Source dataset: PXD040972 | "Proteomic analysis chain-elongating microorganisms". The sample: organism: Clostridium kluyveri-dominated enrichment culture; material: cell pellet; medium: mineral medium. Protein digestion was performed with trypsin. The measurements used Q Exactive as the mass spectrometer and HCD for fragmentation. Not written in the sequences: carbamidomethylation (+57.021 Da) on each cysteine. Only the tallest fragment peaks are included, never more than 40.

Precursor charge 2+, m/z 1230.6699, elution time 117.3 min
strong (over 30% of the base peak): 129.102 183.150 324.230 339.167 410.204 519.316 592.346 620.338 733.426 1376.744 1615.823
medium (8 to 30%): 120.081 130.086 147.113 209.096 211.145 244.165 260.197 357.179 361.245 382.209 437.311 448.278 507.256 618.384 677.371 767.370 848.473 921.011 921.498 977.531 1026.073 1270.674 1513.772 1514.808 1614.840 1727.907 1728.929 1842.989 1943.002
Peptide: [-17.0265]-QLNAPILLTHGQTLETEVASTIK
Confidence in the match: 0.99
PTMs: cyclisation to pyroglutamate on the N-terminus
Chemical formula: C109H182N28O36
Calculated mass: 2459.3272 Da
Share of listed intensity explained: 83%
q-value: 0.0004
Measured neutral mass: 2459.325 Da
Residues whose order the peaks leave open: Q1-N3, G11-L14, T16-E17
Fragment annotation: b4 = 410.204; b3 = 339.167; PI-CO internal = 183.150; b6 = 620.338; PIL internal = 324.230; y1-H2O = 129.102; a6 = 592.346; y5 = 519.316; y13 = 1376.744; b7 = 733.426; y4 = 448.278; y15 = 1614.840; b5 = 507.256; y19^2 = 1026.073; y1 = 147.113; PI internal = 211.145; y14 = 1513.772; y2 = 260.197; PILL internal = 437.311; y1-NH3 = 130.086; y9 = 977.531; b13-NH3^2 = 677.371; y16 = 1727.907; y6 = 618.384; a4 = 382.209; y17^2 = 921.011; y8 = 848.473; y3 = 361.245